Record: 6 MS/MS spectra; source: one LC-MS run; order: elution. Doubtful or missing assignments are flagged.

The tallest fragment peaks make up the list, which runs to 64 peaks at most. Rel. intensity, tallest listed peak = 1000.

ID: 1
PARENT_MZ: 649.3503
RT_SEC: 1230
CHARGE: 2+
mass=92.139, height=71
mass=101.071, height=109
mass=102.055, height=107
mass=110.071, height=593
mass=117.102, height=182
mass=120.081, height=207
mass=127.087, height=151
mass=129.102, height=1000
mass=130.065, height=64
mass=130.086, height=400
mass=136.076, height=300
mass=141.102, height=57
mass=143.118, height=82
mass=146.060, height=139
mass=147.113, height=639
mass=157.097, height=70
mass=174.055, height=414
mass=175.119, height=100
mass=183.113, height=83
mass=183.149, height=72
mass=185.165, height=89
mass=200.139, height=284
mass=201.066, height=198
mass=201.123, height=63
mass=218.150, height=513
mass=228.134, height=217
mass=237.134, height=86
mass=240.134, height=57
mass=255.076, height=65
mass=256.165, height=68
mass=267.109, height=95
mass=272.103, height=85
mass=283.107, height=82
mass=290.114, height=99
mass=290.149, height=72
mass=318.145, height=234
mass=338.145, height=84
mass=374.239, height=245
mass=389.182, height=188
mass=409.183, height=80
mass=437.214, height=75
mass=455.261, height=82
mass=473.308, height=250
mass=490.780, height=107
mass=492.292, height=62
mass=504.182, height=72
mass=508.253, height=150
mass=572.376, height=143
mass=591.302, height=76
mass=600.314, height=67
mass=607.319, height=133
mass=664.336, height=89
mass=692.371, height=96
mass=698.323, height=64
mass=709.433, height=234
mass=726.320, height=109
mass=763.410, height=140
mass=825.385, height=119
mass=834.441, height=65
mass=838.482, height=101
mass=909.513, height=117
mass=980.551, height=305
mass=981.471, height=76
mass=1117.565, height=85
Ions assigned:
m/z 147.113: y1+
m/z 218.150: y2+
m/z 374.239: y4+
m/z 473.308: y5+
m/z 572.376: y6+
m/z 709.433: y7+
m/z 838.482: y8+
m/z 909.513: y9+
m/z 455.261: y9++
m/z 980.551: y10+
m/z 490.780: y10++
m/z 318.145: b2+
m/z 389.182: b3+
m/z 726.320: b6+
m/z 825.385: b7+
m/z 981.471: b9+
m/z 129.102: y1-H2O+
m/z 130.086: y1-NH3+
m/z 200.139: y2-H2O+
m/z 201.123: y2-NH3+
m/z 591.302: y11-NH3++
m/z 290.149: a2+
m/z 698.323: a6+
m/z 157.097: int. VG
m/z 228.134: int. GVA
m/z 237.134: int. HV
m/z 256.165: int. VVG
m/z 267.109: int. EH
m/z 290.114: int. W[+31.9898]A
m/z 338.145: int. AEH
m/z 409.183: int. AAEH
m/z 437.214: int. AEHV
m/z 102.055: imm E
m/z 110.071: imm H
Best match: VW[+31.9898]AAEHVVGVAK
Estimated probability: 0.90
Other possibilities: n/a
Mods: dioxidation on W2 | Formula: C59H92N16O17 | Calculated mass: 1296.6826 Da | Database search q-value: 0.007 | From protein: Reverse rubrerythrin-1 (rbr3A, C7GAM0)

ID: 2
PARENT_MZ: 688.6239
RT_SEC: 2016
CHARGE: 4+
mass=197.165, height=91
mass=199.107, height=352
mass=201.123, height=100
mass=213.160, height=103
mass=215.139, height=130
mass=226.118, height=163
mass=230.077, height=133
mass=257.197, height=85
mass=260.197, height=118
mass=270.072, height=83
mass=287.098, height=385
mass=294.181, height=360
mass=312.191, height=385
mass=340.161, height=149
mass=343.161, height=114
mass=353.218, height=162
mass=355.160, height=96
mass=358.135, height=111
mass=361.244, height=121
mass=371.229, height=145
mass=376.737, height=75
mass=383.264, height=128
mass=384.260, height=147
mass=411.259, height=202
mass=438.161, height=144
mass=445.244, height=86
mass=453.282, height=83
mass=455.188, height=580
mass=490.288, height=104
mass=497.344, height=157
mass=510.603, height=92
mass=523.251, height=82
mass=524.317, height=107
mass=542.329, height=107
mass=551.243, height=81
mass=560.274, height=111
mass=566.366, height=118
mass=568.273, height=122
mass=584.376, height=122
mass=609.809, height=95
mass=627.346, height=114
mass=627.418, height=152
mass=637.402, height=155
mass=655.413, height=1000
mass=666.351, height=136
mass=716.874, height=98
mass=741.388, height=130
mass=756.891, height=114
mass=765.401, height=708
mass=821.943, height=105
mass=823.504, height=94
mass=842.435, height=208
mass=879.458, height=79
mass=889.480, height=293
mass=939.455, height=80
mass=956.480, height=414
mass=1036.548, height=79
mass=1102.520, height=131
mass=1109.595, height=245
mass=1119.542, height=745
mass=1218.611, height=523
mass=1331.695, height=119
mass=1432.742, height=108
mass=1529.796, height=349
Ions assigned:
m/z 260.197: y2+
m/z 361.244: y3+
m/z 490.288: y4+
m/z 627.346: y5+
m/z 741.388: y6+
m/z 842.435: y7+
m/z 956.480: y8+
m/z 1119.542: y9+
m/z 560.274: y9++
m/z 1218.611: y10+
m/z 609.809: y10++
m/z 1331.695: y11+
m/z 666.351: y11++
m/z 1432.742: y12+
m/z 716.874: y12++
m/z 1529.796: y13+
m/z 765.401: y13++
m/z 510.603: y13+++
m/z 821.943: y14++
m/z 879.458: y15++
m/z 384.260: b3+
m/z 497.344: b4+
m/z 584.376: b5+
m/z 655.413: b6+
m/z 376.737: b7++
m/z 823.504: b8+
m/z 1109.595: b11+
m/z 939.455: y8-NH3+
m/z 1102.520: y9-NH3+
m/z 756.891: y13-NH3++
m/z 566.366: b5-H2O+
m/z 637.402: b6-H2O+
m/z 257.197: a2+
m/z 627.418: a6+
m/z 199.107: int. PT
m/z 201.123: int. IS
m/z 213.160: int. VI
m/z 215.139: int. TI
m/z 226.118: int. PAG
m/z 230.077: int. ND
m/z 287.098: int. GND
m/z 294.181: int. LPT-H2O
m/z 312.191: int. LPT
m/z 340.161: int. PAGN
m/z 343.161: int. NDL
m/z 358.135: int. AGND
m/z 371.229: int. VISA
m/z 411.259: int. PTIV
m/z 455.188: int. PAGND
m/z 568.273: int. PAGNDL
Best match: [+57.0215]-KVVISAPAGNDLPTIVYNTNHETLK
Estimated probability: 0.55
Other possibilities: K[+57.0215]VVISAPAGNDLPTIVYNTNHETLK, probability 0.15
Same sequence; the site is what is uncertain.

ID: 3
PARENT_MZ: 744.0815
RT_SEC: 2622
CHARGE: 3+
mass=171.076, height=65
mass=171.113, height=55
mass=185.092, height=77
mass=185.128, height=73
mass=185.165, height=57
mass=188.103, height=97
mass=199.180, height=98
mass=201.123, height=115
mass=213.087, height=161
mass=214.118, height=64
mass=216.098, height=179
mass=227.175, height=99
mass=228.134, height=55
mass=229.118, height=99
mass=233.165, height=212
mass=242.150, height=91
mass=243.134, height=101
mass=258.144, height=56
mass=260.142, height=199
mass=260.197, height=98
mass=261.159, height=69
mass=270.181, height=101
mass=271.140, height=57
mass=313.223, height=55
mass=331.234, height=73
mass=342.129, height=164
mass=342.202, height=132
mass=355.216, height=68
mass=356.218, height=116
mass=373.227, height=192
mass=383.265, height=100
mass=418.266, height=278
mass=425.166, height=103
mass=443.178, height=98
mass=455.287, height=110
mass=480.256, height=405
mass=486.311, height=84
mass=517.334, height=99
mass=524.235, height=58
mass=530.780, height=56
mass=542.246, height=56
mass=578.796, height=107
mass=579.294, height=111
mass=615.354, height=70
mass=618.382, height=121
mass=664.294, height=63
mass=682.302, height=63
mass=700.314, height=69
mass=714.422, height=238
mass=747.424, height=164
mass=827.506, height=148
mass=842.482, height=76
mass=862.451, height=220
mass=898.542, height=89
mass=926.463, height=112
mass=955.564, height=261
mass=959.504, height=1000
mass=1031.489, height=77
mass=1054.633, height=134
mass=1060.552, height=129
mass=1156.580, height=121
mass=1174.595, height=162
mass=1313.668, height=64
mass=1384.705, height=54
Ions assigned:
m/z 260.197: y2+
m/z 331.234: y3+
m/z 418.266: y4+
m/z 517.334: y5+
m/z 618.382: y6+
m/z 747.424: y7+
m/z 862.451: y8+
m/z 959.504: y9+
m/z 480.256: y9++
m/z 1060.552: y10+
m/z 530.780: y10++
m/z 1174.595: y11+
m/z 260.142: b2+
m/z 373.227: b3+
m/z 486.311: b4+
m/z 615.354: b5+
m/z 714.422: b6+
m/z 827.506: b7+
m/z 898.542: b8+
m/z 955.564: b9+
m/z 1054.633: b10+
m/z 313.223: y3-H2O+
m/z 201.123: y4-NH3++
m/z 1156.580: y11-H2O+
m/z 578.796: y11-H2O++
m/z 1313.668: y13-NH3+
m/z 1384.705: y14-NH3+
m/z 355.216: b3-H2O+
m/z 185.092: int. PD-CO
m/z 185.128: int. IA
m/z 188.103: int. NT-CO
m/z 199.180: int. LI-CO
m/z 213.087: int. PD
m/z 214.118: int. VN
m/z 216.098: int. NT
m/z 227.175: int. LI
m/z 228.134: int. AGV
m/z 229.118: int. EV
m/z 242.150: int. IAG
m/z 243.134: int. IE
m/z 258.144: int. VSA
m/z 271.140: int. GVN
m/z 342.129: int. PDE
m/z 342.202: int. IEV
m/z 356.218: int. LIE
m/z 443.178: int. TPDE
m/z 455.287: int. LIEV
m/z 542.246: int. PDETV
m/z 579.294: y11-H2O++ 13C
Best match: MKLIEVIAGVNTPDETVSAIK as its M+2 isotope
Estimated probability: 0.99
Other possibilities: n/a
Mods: none | Formula: C98H170N24O32S | Calculated mass: 2227.2134 Da | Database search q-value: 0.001

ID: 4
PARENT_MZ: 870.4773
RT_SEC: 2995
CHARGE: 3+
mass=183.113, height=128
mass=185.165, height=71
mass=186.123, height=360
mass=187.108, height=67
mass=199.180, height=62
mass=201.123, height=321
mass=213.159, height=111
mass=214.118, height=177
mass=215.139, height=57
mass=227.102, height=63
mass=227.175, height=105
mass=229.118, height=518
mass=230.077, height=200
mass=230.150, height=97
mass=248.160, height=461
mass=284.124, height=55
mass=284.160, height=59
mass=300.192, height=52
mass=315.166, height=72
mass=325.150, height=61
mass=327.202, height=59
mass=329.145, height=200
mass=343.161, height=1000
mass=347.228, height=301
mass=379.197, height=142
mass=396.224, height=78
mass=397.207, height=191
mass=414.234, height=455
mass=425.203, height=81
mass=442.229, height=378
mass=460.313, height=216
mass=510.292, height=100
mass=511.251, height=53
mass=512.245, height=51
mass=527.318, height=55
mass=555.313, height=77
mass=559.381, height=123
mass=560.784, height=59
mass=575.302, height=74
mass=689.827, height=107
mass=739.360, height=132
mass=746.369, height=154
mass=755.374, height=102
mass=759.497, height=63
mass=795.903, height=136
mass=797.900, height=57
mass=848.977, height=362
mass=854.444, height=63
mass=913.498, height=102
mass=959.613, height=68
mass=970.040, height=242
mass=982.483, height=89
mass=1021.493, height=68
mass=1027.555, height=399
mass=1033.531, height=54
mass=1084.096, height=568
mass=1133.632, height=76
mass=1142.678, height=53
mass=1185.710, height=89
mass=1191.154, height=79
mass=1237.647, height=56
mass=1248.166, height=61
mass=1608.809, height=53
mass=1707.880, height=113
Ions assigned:
m/z 248.160: y2+
m/z 347.228: y3+
m/z 460.313: y4+
m/z 559.381: y5+
m/z 759.497: y7+
m/z 959.613: y9+
m/z 1185.710: y11+
m/z 848.977: y15++
m/z 913.498: y16++
m/z 970.040: y17++
m/z 1027.555: y18++
m/z 1084.096: y19++
m/z 1133.632: y20++
m/z 1248.166: y22++
m/z 229.118: b2+
m/z 343.161: b3+
m/z 442.229: b4+
m/z 555.313: b5+
m/z 230.150: y2-H2O+
m/z 325.150: b3-H2O+
m/z 425.203: b4-NH3+
m/z 201.123: a2+
m/z 315.166: a3+
m/z 414.234: a4+
m/z 527.318: a5+
m/z 185.165: int. VL-CO
m/z 186.123: int. NV-CO
m/z 213.159: int. VL
m/z 214.118: int. NV
m/z 215.139: int. LT
m/z 227.102: int. EP
m/z 230.077: int. DN
m/z 300.192: int. TVV
m/z 327.202: int. NVL
m/z 329.145: int. DNV
m/z 512.245: int. EPRE
Best match: LDNVLDLEPREEPESLTVVIVTK as its M+1 isotope
Estimated probability: 0.99
Other possibilities: n/a
Mods: none | Formula: C115H194N28O40 | Calculated mass: 2607.4007 Da | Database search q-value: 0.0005

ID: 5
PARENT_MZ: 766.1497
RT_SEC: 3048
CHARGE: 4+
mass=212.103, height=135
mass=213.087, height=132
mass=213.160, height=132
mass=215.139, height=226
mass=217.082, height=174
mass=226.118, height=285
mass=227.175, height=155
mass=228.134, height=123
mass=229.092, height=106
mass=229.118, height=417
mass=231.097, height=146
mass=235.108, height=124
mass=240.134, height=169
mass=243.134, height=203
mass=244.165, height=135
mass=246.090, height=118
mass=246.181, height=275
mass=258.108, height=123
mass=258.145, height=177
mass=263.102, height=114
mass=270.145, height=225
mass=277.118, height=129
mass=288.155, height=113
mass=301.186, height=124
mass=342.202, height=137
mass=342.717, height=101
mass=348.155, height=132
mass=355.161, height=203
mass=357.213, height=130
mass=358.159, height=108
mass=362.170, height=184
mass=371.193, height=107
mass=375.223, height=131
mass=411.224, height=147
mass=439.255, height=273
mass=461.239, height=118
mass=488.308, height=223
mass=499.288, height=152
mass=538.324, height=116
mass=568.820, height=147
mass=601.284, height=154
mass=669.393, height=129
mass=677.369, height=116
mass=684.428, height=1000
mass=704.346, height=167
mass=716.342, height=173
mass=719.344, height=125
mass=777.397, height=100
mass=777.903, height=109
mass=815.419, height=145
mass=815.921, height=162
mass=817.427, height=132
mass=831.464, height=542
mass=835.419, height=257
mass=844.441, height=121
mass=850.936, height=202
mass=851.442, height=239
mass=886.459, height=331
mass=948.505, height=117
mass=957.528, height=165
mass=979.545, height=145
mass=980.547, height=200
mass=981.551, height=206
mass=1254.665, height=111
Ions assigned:
m/z 246.181: y2+
m/z 375.223: y3+
m/z 488.308: y4+
m/z 684.428: y6+
m/z 342.717: y6++
m/z 831.464: y7+
m/z 229.118: b2+
m/z 358.159: b3+
m/z 716.342: b6+
m/z 844.441: b7+
m/z 1254.665: b11+
m/z 677.369: b12++
m/z 815.419: b14++
m/z 850.936: b15++
m/z 886.459: b16++
m/z 357.213: y3-H2O+
m/z 342.202: int. LEV
m/z 348.155: int. FEA
m/z 411.224: int. PALE
m/z 439.255: int. PVLE
m/z 538.324: int. PVLEV
m/z 815.921: b14++ 13C
m/z 851.442: b15++ 13C
Best match: VEEKTEKPALEVFEAAMNNVM[+15.9949]PVLEVK as its M+1 isotope
Estimated probability: 0.90
Other possibilities: n/a
Mods: oxidation on M21 | Formula: C135H222N32O44S2 | Calculated mass: 3059.5559 Da | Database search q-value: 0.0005 | From protein: Small ribosomal subunit protein uS7 (rpsG, C7GG89)

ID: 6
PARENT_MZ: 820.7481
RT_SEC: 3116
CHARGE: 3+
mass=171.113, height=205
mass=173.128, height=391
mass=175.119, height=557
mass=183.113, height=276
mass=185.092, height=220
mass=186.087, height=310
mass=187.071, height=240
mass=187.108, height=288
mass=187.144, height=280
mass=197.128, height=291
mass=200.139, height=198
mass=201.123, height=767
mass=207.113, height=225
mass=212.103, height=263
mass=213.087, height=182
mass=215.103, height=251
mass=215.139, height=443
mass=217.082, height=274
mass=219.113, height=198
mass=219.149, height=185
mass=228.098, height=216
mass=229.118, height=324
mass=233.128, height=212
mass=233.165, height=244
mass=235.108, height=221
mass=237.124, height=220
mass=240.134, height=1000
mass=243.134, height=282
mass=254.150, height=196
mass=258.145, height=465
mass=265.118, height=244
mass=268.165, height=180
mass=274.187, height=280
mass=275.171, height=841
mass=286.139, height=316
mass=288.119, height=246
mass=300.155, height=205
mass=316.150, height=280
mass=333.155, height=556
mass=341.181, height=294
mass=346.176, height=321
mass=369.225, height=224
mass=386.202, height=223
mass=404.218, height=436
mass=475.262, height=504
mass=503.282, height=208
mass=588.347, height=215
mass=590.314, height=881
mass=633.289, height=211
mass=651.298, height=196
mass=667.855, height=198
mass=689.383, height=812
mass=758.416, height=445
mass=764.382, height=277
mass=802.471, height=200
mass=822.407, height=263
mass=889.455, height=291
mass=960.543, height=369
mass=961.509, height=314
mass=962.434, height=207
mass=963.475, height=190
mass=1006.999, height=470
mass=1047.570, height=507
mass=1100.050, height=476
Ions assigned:
m/z 275.171: y2+
m/z 404.218: y3+
m/z 503.282: y4+
m/z 590.314: y5+
m/z 689.383: y6+
m/z 802.471: y7+
m/z 960.543: y9+
m/z 1047.570: y10+
m/z 201.123: b2+
m/z 651.298: b6+
m/z 764.382: b7+
m/z 258.145: y2-NH3+
m/z 386.202: y3-H2O+
m/z 183.113: b2-H2O+
m/z 346.176: b3-H2O+
m/z 633.289: b6-H2O+
m/z 173.128: a2+
m/z 286.139: int. VDA
m/z 288.119: int. TGE
m/z 300.155: int. GEL
m/z 316.150: int. SEV
Best match: VTYTGELSEVDAFSGTIVSVEKQ as its M+1 isotope
Estimated probability: 0.99
Other possibilities: n/a
Mods: none | Formula: C108H171N25O40 | Calculated mass: 2458.2115 Da | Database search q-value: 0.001 | From protein: DUF1344 domain-containing protein (RIL182_03191, C7G741)

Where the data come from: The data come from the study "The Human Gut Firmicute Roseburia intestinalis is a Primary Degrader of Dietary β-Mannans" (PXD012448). This sample is of Roseburia intestinalis L1-82 origin. The sample: strain: L1-82; genome: PRJNA30005; medium: YCFA with 0.5% glucose; time: mid-exponential phase. Protein digestion was performed with trypsin. Which instrument and fragmentation? Q Exactive and HCD.